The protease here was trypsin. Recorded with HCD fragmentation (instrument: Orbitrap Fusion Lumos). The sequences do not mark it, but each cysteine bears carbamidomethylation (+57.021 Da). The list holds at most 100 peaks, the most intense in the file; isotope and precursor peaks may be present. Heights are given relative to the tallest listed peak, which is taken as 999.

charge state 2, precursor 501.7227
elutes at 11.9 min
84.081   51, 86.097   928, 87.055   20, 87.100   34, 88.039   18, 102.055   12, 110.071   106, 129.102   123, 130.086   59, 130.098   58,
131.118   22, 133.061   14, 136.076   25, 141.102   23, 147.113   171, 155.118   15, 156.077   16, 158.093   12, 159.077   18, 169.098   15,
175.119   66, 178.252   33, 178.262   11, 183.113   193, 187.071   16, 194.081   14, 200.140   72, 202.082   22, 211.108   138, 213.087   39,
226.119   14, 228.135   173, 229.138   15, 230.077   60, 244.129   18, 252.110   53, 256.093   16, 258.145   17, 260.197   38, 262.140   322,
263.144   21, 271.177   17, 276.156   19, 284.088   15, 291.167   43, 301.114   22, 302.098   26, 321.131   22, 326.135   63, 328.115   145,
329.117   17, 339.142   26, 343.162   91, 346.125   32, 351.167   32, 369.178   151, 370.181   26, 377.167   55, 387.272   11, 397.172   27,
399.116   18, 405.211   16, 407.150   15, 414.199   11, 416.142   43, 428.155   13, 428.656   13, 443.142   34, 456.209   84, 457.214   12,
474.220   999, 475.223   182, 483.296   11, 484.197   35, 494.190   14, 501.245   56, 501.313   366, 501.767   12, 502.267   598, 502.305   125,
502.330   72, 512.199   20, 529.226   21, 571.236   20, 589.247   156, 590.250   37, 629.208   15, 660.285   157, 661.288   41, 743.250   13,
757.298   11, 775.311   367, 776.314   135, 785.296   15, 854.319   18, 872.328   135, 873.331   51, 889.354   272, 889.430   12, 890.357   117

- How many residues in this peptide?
  9 residues long.

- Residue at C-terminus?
  Lysine (K)

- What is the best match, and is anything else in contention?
  LNDADPDDK (0.99)

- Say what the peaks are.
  {"474.220": "y4+", "86.097": "L/I immonium", "775.311": "y7+", "262.140": "y2+", "889.354": "y8+", "475.223": "y4+ isotope", "228.135": "b2+", "147.113": "y1+", "660.285": "y6+", "589.247": "y5+", "328.115": "internal-DPD", "211.108": "b2-NH3+", "872.328": "y8-NH3+", "776.314": "y7+ isotope", "129.102": "y1-H2O+", "890.357": "y8+ isotope", "343.162": "b3+", "456.209": "y4-H2O+", "200.140": "a2+", "326.135": "b3-NH3+", "230.077": "internal-ND", "130.086": "y1-NH3+", "377.167": "y3+", "873.331": "y8-NH3+ isotope", "84.081": "K-NH3 immonium", "416.142": "internal-NDAD", "661.288": "y6+ isotope", "213.087": "internal-DP", "590.250": "y5+ isotope", "87.100": "L/I immonium isotope", "443.142": "internal-DPDD", "397.172": "b4-NH3+", "302.098": "internal-DAD", "301.114": "internal-NDA", "202.082": "internal-ND-CO", "263.144": "y2+ isotope", "529.226": "b5+", "87.055": "N immonium", "571.236": "y5-H2O+", "512.199": "b5-NH3+", "88.039": "D immonium", "244.129": "y2-H2O+", "159.077": "internal-DA-CO", "329.117": "internal-DPD isotope", "187.071": "internal-DA", "229.138": "b2+ isotope", "457.214": "y4-H2O+ isotope", "414.199": "b4+", "757.298": "y7-H2O+"}

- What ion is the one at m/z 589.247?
  m/z 589.247 = y5+; the last 5 residues (DPDDK), charge 1+.